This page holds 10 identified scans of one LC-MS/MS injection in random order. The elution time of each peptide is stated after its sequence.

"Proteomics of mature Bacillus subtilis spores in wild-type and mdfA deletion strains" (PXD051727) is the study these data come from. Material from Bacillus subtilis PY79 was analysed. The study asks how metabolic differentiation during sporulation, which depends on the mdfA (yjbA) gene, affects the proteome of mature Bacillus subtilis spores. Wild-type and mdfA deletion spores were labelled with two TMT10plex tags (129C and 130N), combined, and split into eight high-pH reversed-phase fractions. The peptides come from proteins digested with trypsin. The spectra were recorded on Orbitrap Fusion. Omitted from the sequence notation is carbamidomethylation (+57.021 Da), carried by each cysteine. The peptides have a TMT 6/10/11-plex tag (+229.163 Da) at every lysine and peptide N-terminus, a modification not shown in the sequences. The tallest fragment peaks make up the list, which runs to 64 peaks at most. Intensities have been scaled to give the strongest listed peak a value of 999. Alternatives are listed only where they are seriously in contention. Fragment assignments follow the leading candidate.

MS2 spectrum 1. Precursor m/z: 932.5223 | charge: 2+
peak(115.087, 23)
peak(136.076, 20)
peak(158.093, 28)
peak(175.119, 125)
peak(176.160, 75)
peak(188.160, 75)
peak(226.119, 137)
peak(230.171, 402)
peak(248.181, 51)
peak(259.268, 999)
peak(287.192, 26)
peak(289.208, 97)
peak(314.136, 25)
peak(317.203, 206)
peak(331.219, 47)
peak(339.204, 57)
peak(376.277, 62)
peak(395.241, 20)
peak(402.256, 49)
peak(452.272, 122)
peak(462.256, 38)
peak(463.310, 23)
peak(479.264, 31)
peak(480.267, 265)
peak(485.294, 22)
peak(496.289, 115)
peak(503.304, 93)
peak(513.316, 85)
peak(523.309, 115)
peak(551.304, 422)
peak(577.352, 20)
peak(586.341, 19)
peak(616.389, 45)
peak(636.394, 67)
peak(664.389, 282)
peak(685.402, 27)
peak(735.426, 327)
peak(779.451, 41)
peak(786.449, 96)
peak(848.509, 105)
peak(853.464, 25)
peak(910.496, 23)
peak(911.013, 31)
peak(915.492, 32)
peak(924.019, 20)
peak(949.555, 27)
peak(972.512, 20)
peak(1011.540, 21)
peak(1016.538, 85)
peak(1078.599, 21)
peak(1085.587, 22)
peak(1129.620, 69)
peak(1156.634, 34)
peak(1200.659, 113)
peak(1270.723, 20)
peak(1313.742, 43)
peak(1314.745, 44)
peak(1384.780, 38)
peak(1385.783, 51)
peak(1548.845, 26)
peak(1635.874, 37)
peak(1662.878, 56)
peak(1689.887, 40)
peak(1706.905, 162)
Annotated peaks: y1+ 175.119, y4+ 513.316, y6+ 685.402, y7+ 786.449, y8+ 915.492, y9+ 1016.538, y10+ 1129.620, y11+ 1200.659, y12+ 1313.742, y13+ 1384.780, b1+ 317.203, b2+ 480.267, b3+ 551.304, b4+ 664.389, b5+ 735.426, b6+ 848.509, b7+ 949.555, b8+ 1078.599, y1-NH3+ 158.093, y4-NH3+ 496.289, b2-H2O+ 462.256, a1+ 289.208, a2+ 452.272, a3+ 523.309, a4+ 636.394, precursor-NH3++ 924.019, int(PQ) 226.119, int(PQL) 339.204, immonium Y 136.076, whole tag 230.171, y12+ M+1 1314.745, y13+ M+1 1385.783
Interpretation: SYAIAITETATPQLR
Conf.: almost certain
Retention time: 66.5 min

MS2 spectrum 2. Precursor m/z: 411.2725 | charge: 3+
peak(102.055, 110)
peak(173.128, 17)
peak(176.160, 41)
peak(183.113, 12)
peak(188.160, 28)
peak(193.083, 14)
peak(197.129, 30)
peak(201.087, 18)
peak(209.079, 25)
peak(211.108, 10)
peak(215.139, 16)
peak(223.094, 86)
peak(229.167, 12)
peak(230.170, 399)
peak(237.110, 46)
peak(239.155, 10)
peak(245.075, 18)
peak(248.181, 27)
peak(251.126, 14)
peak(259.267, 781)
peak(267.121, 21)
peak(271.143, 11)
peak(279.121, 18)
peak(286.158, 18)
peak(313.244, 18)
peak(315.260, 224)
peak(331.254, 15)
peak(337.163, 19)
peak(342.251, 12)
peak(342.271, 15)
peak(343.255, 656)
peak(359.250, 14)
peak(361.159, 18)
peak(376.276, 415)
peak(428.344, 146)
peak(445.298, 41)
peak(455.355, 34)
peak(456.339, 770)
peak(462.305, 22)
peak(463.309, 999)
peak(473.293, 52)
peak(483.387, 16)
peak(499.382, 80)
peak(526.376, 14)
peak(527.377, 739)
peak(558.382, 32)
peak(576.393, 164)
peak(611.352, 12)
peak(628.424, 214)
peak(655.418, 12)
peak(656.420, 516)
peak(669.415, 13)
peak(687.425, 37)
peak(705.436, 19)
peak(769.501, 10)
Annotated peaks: y1+ 376.276, y2+ 463.309, y3+ 576.393, y4+ 705.436, b1+ 343.255, b2+ 456.339, b3+ 527.377, b4+ 656.420, b5+ 769.501, y1-NH3+ 359.250, y2-H2O+ 445.298, y3-H2O+ 558.382, y4-H2O+ 687.425, a1+ 315.260, a2+ 428.344, a3+ 499.382, a4+ 628.424, int(AE) 201.087, immonium E 102.055, whole tag 230.170
Interpretation: LIAELSK
Conf.: almost certain
Retention time: 64.5 min

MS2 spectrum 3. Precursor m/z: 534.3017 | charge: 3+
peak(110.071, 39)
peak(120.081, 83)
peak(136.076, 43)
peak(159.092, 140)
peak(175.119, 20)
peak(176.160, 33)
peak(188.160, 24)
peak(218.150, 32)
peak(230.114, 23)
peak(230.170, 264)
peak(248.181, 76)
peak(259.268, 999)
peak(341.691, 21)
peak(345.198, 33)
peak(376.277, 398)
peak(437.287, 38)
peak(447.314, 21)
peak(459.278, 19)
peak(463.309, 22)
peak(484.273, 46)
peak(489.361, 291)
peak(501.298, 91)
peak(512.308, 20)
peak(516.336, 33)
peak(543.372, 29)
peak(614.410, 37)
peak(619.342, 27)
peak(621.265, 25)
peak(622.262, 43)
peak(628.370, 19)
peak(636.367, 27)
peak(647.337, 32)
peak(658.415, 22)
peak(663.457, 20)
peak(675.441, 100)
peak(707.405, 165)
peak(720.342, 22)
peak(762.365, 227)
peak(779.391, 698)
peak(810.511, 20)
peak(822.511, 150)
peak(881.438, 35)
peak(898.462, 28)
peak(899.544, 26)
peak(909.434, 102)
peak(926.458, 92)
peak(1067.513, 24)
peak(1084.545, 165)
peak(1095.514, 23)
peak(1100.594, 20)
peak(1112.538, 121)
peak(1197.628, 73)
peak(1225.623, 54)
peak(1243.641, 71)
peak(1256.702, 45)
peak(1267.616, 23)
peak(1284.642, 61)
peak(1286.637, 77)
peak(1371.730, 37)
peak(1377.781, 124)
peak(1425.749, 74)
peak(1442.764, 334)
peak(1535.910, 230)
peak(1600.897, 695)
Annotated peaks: y1+ 376.277, y2+ 489.361, y3+ 675.441, y4+ 822.511, y6+ 1100.594, y7+ 1256.702, b1+ 345.198, b2+ 501.298, b4+ 779.391, b5+ 926.458, b6+ 1112.538, b7+ 1225.623, y3-NH3+ 658.415, b2-NH3+ 484.273, b3-NH3+ 647.337, b4-NH3+ 762.365, b5-NH3+ 909.434, b6-NH3+ 1095.514, a3+ 636.367, a5+ 898.462, a6+ 1084.545, a7+ 1197.628, precursor+ 1600.897, immonium F 120.081, immonium Y 136.076, immonium W 159.092, whole tag 230.170
Interpretation: DRYDFWLK
Conf.: almost certain
Retention time: 66.4 min

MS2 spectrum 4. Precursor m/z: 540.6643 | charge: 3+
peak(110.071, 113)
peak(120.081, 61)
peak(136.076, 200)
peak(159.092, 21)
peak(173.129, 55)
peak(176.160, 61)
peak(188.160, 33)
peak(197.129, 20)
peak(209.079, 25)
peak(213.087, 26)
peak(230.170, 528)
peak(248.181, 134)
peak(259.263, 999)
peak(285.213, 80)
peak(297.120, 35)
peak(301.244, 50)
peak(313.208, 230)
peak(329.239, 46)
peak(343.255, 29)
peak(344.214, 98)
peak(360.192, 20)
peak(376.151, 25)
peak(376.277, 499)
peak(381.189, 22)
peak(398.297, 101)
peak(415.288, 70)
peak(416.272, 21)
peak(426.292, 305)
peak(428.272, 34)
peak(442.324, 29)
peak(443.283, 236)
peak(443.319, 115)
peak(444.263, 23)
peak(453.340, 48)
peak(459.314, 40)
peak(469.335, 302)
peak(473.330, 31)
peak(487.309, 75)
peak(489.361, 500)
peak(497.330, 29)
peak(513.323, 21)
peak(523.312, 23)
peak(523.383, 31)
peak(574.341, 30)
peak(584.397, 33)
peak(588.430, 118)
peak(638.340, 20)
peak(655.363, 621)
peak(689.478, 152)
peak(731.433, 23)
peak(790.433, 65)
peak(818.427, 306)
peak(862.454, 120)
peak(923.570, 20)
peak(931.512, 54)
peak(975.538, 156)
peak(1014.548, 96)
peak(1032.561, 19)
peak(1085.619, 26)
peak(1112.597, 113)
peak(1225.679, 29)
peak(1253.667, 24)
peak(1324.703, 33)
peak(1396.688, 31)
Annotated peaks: y1+ 376.277, y2+ 489.361, y3+ 588.430, y4+ 689.478, b1+ 344.214, b2+ 443.283, b4+ 655.363, b5+ 818.427, b6+ 931.512, b7+ 1032.561, b3-NH3+ 523.312, b4-NH3+ 638.340, b7-H2O+ 1014.548, a2+ 415.288, a5+ 790.433, int(VP) 197.129, int(PD) 213.087, int(PDY) 376.151, immonium Y 136.076, whole tag 230.170
Interpretation: NVPDYLTVLK
Conf.: almost certain
Retention time: 79.3 min

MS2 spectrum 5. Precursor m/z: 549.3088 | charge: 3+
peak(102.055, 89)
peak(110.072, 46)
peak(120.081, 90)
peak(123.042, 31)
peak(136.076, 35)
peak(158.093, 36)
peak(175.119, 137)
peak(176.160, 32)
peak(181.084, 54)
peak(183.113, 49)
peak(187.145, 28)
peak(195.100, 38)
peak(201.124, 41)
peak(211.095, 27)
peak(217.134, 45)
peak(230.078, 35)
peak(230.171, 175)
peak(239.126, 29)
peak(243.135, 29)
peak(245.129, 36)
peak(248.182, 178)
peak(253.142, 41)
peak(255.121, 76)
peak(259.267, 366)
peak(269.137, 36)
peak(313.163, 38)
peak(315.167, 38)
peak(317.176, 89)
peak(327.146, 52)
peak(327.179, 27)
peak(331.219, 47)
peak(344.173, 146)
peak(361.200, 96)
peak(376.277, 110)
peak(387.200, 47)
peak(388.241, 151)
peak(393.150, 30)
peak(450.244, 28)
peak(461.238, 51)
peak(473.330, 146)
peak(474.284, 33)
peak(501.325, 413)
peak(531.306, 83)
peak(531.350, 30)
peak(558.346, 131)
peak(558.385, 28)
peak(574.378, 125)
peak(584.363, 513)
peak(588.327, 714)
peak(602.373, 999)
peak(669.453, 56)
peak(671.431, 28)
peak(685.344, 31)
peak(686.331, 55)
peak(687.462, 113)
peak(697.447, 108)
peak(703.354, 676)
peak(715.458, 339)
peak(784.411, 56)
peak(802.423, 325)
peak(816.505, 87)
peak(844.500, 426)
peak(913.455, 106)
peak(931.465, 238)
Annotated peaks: y1+ 175.119, y2+ 361.200, y3+ 474.284, y4+ 531.306, y5+ 588.327, y6+ 703.354, y7+ 802.423, y8+ 931.465, b1+ 331.219, b2+ 388.241, b3+ 501.325, b4+ 602.373, b5+ 715.458, b6+ 844.500, y1-NH3+ 158.093, y2-NH3+ 344.173, y6-H2O+ 685.344, y6-NH3+ 686.331, y7-H2O+ 784.411, y8-H2O+ 913.455, b4-H2O+ 584.363, b5-H2O+ 697.447, a3+ 473.330, a4+ 574.378, a5+ 687.462, a6+ 816.505, int(DGG) 230.078, int(IE) 243.135, immonium E 102.055, whole tag 230.171
Interpretation: TGLTIEVDGGIWR
Conf.: almost certain
Retention time: 77.3 min

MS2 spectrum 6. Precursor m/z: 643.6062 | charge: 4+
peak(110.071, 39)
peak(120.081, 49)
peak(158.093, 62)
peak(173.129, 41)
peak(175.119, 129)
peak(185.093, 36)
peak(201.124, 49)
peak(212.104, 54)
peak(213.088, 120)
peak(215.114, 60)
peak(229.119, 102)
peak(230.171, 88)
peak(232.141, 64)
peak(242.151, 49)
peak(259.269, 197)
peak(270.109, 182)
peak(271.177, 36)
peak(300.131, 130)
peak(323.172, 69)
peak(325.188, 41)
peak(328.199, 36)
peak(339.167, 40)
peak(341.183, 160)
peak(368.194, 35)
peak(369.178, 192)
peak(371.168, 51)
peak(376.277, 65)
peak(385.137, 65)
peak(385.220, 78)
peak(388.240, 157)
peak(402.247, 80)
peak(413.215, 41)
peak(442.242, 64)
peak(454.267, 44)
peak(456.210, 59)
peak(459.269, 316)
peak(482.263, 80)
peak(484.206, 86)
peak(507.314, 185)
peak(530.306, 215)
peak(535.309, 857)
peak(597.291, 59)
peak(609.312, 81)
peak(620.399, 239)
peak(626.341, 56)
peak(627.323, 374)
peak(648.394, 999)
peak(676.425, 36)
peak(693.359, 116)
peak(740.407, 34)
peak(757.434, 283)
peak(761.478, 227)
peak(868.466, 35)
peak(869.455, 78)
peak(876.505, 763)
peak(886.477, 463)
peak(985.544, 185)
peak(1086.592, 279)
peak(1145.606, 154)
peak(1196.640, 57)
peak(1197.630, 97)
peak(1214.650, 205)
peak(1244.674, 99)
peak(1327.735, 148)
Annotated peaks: y1+ 175.119, y2+ 232.141, y4+ 402.247, y5+ 459.269, y6+ 530.306, y8+ 757.434, y9+ 886.477, y10+ 985.544, y11+ 1086.592, y12+ 1214.650, y13+ 1327.735, b2+ 388.240, b3+ 535.309, b4+ 648.394, b5+ 761.478, b6+ 876.505, b9+ 1145.606, b10+ 1244.674, y1-NH3+ 158.093, y2-NH3+ 215.114, y3-NH3+ 328.199, y4-NH3+ 385.220, y5-NH3+ 442.242, y7-NH3+ 627.323, y8-NH3+ 740.407, y9-H2O+ 868.466, y9-NH3+ 869.455, y12-H2O+ 1196.640, y12-NH3+ 1197.630, a3+ 507.314, a4+ 620.399, int(TV-CO) 173.129, int(DP-CO) 185.093, int(TV) 201.124, int(DP) 213.088, int(ID) 229.119, int(IQ) 242.151, int(PDG) 270.109, int(NAGG) 300.131, int(PDGV) 369.178, int(DPDG) 385.137, int(PDGVI) 482.263, immonium F 120.081, whole tag 230.171
Interpretation: GTFIIDPDGVIQTVEINAGGIGR
Conf.: almost certain
Retention time: 105.7 min

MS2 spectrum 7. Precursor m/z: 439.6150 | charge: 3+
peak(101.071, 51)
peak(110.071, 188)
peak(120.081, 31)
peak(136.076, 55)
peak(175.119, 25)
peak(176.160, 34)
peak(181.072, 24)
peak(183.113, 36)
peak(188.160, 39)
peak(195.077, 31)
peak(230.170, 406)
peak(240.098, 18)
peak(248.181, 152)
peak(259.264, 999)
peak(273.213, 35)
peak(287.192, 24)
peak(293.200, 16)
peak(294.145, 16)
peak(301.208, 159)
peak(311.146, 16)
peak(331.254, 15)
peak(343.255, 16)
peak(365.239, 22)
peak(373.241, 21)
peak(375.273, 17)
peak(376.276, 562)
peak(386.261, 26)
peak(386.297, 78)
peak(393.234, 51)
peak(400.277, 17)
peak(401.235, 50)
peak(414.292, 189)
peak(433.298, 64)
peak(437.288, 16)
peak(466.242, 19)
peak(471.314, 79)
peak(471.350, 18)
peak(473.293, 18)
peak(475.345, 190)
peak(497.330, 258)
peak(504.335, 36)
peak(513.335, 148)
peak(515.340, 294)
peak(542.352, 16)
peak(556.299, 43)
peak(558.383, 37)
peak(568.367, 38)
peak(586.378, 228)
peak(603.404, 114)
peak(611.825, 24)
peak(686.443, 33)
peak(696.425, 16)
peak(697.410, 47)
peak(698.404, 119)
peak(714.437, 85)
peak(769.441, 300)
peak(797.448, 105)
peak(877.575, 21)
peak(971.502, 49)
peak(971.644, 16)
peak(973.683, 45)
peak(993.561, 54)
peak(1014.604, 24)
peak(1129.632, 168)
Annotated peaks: y1+ 376.276, y2+ 475.345, y3+ 603.404, b1+ 301.208, b2+ 414.292, b3+ 515.340, b4+ 586.378, b5+ 714.437, b3-H2O+ 497.330, b4-H2O+ 568.367, b5-H2O+ 696.425, b5-NH3+ 697.410, a1+ 273.213, a2+ 386.297, a4+ 558.383, a5+ 686.443, immonium Q 101.071, whole tag 230.170
Interpretation: AITAQQVK
Conf.: almost certain
Retention time: 37.0 min

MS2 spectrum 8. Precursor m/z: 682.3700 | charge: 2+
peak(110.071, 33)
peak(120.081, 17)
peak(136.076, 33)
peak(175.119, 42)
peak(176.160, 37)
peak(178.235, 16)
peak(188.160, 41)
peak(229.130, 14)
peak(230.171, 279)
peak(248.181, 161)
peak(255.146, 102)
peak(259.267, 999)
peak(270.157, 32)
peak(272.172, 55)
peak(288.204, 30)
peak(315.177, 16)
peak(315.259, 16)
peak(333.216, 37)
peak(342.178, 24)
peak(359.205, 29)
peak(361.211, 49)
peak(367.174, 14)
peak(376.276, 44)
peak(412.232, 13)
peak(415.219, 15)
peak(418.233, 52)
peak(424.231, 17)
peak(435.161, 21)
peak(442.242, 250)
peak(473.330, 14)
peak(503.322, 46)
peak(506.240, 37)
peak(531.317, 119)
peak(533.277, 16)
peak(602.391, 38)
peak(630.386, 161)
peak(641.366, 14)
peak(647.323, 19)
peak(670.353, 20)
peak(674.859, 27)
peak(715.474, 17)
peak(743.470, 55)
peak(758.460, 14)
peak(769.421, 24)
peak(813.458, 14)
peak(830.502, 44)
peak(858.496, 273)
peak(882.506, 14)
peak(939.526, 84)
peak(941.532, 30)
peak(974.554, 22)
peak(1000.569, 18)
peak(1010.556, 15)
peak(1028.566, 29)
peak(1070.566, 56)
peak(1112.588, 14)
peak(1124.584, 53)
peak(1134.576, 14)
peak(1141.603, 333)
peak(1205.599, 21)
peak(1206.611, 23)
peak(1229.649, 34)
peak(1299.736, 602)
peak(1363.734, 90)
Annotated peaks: y1+ 175.119, y2+ 272.172, y3+ 359.205, y4+ 506.240, b1+ 361.211, b2+ 418.233, b3+ 531.317, b4+ 630.386, b5+ 743.470, b6+ 858.496, y2-NH3+ 255.146, y3-NH3+ 342.178, y4-CH4SO+ 442.242, y6-CH4SO+ 670.353, y7-CH4SO+ 769.421, y8-CH4SO+ 882.506, y9-CH4SO+ 939.526, b7-CH4SO+ 941.532, b8-CH4SO+ 1028.566, a1+ 333.216, a3+ 503.322, a4+ 602.391, a5+ 715.474, a6+ 830.502, precursor+ 1363.734, whole tag 230.171
Interpretation: MGLVLDM[Oxidation]SPR
Conf.: almost certain
Retention time: 56.9 min

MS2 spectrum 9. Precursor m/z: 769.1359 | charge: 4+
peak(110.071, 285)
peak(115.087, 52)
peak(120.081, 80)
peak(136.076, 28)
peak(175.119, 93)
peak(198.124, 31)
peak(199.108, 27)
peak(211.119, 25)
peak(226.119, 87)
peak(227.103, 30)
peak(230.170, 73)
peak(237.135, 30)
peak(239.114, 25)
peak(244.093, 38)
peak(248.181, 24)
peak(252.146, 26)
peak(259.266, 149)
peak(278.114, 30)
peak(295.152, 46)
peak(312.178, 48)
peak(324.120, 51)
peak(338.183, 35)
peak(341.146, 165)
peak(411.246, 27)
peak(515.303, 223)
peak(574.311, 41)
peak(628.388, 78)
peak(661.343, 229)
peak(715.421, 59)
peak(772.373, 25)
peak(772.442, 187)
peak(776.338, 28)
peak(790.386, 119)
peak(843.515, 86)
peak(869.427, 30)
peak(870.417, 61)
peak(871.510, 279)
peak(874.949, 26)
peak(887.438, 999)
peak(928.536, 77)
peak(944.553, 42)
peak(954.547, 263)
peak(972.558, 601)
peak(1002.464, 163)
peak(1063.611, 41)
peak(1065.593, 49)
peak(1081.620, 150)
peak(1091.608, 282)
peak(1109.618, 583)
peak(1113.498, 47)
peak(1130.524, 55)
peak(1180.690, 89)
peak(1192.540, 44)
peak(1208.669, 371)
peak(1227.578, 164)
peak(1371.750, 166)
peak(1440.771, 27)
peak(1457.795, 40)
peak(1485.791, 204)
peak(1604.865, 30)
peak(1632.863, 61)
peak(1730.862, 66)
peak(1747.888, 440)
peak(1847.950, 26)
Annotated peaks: y1+ 175.119, y2+ 312.178, y3+ 411.246, y4+ 574.311, y5+ 661.343, y6+ 790.386, y7+ 887.438, y8+ 1002.464, y9+ 1130.524, y10+ 1227.578, b3+ 515.303, b4+ 628.388, b5+ 715.421, b6+ 772.442, b7+ 871.510, b8+ 972.558, b9+ 1109.618, b11+ 1371.750, b12+ 1485.791, b13+ 1632.863, b14+ 1747.888, y2-NH3+ 295.152, y6-H2O+ 772.373, y7-H2O+ 869.427, y7-NH3+ 870.417, y9-NH3+ 1113.498, b8-H2O+ 954.547, b9-H2O+ 1091.608, b14-NH3+ 1730.862, a7+ 843.515, a9+ 1081.620, a12+ 1457.795, a13+ 1604.865, int(PQ-CO) 198.124, int(PE-CO) 199.108, int(TH-CO) 211.119, int(PQ) 226.119, int(PE) 227.103, int(HV) 237.135, int(TH) 239.114, int(QD) 244.093, int(YN) 278.114, int(VTH) 338.183, int(PQD) 341.146, immonium H 110.071, immonium F 120.081, immonium Y 136.076, whole tag 230.170
Interpretation: GLDISGVTHVYNFDVPQDPESYVHR
Conf.: almost certain
Retention time: 78.7 min

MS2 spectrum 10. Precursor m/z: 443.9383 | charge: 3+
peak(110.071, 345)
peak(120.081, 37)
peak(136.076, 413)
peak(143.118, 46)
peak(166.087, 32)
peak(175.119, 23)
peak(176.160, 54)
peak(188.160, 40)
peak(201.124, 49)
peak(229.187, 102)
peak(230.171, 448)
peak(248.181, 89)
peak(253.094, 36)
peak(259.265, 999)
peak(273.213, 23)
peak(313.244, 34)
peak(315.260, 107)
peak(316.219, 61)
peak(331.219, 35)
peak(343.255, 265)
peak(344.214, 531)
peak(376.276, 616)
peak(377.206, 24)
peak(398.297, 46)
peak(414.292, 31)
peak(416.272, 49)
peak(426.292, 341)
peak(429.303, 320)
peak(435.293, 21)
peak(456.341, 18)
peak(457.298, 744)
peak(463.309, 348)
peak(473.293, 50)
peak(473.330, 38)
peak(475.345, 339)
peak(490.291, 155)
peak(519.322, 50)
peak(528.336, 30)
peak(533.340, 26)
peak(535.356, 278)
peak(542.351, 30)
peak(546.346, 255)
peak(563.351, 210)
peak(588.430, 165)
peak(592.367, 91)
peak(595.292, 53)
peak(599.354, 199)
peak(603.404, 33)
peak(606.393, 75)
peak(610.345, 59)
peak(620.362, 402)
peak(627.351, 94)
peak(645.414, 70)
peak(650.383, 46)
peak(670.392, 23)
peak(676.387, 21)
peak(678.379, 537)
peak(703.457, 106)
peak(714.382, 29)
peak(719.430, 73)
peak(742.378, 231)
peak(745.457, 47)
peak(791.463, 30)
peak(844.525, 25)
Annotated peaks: y1+ 376.276, y2+ 475.345, y3+ 588.430, y4+ 703.457, b1+ 343.255, b2+ 490.291, b3+ 627.351, b4+ 742.378, b2-CH4SO+ 426.292, b3-CH4SO+ 563.351, b4-CH4SO+ 678.379, b5-CH4SO+ 791.463, a1+ 315.260, a3+ 599.354, a4+ 714.382, immonium H 110.071, whole tag 230.171
Interpretation: LM[Oxidation]HDLVK
Conf.: almost certain
Retention time: 39.6 min